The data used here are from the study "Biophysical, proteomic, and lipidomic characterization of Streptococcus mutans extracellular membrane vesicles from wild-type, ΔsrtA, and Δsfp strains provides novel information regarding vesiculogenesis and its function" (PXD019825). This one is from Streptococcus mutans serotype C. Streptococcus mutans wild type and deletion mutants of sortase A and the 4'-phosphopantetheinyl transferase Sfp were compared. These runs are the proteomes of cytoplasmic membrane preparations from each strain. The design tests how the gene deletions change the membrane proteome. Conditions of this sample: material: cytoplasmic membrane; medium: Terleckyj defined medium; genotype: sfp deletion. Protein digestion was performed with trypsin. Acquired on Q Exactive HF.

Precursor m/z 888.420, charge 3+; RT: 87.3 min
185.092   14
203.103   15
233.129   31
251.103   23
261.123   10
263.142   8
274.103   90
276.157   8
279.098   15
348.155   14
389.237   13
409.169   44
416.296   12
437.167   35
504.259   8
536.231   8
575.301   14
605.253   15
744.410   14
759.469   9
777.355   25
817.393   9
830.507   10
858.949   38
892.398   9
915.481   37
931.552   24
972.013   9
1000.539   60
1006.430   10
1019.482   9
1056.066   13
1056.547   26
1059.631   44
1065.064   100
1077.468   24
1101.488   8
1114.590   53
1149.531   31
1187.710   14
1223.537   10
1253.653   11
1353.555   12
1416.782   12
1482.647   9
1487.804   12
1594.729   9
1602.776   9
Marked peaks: internal SDA = 274.103 | y20^2+ = 1149.531 | y7 = 777.355 | y10 = 1077.468 | internal PYTNE = 605.253 | b2 = 203.103 | b3-H2O = 348.155 | y5 = 575.301 | b2-H2O = 185.092 | y3 = 389.237 | y12 = 1353.555 | y9 = 1006.430 | y18^2+ = 1019.482 | y8 = 892.398 | y14 = 1594.729 | y2 = 276.157 | y4 = 504.259
Suggested sequence: TTYPYTNEVLKEFANN(+0.98)SDADLEK
Est. probability: 0.85
Next best: TTYPYTNEVLKEFAN(+0.98)NSDADLEK - 0.10
Localization is not certain.
Modified residues: deamidation on N16 | Chemical formula: C117H175N27O44 | Explained intensity: 31% | Bonds covered: 13 of 22 | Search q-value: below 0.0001 | Neutral mass: 2662.238 Da | Order not shown by the fragments: P4-Y5, T6-V9, L10-K11, E12-F13, S17-D18, E22-K23